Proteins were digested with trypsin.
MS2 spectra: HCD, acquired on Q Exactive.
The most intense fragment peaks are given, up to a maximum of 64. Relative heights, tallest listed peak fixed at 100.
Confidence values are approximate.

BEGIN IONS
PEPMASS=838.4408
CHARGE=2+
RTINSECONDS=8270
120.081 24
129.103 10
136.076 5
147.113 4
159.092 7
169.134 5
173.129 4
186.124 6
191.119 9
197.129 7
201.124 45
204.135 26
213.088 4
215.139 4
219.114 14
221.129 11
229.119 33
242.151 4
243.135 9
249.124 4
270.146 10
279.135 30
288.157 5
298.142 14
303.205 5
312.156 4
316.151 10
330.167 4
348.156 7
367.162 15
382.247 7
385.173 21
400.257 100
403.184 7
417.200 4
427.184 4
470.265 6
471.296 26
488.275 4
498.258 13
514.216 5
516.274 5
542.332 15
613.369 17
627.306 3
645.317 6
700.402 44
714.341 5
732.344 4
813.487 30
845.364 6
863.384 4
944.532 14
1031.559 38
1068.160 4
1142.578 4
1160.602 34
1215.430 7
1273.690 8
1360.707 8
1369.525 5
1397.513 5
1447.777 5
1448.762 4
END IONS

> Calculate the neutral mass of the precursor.
Neutral mass = 2 × (m/z − 1.00728) = 1674.867 Da.

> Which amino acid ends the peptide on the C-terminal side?
Lysine, i.e. K.

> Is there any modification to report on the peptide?
No, none.

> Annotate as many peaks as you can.
129.10 [y1-H2O]; 147.11 [y1]; 169.13 [internal PV-CO]; 186.12 [y2-H2O]; 197.13 [internal PV]; 201.12 [a2]; 204.14 [y2]; 215.14 [internal LE-CO]; 229.12 [b2]; 243.14 [internal LE]; 288.16 [a3]; 298.14 [b3-H2O]; 303.21 [y3]; 312.16 [internal SLE-H2O]; 316.15 [b3]; 330.17 [internal SLE]; 382.25 [y4-H2O]; 385.17 [b4-H2O]; 400.26 [y4]; 403.18 [b4]; 417.20 [internal SSLE]; 471.30 [y5]; 488.28 [a5]; 498.26 [b5-H2O]; 516.27 [b5]; 542.33 [y6]; 613.37 [y7]; 627.31 [b6-H2O]; 645.32 [b6]; 700.40 [y8]; 732.34 [b7]; 813.49 [y9]; 863.38 [b8]; 944.53 [y10]; 1031.56 [y11]; 1160.60 [y12]; 1273.69 [y13]

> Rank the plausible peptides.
{"DLSSLESMISAAAPVGK": "99%"}

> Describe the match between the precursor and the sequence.
m/z (calc) = 838.4322; error = +10.3 ppm.

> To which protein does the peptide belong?
Luciferin 4-monooxygenase (NEMVEDRAFT_v1g114506, A7SDT0), residues 286 to 302; number of other genes with the same peptide: 1.

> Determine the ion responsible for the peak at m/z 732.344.
That peak, m/z 732.344, is b7: the first 7 residues (DLSSLES), charge 1+.

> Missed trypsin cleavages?
None.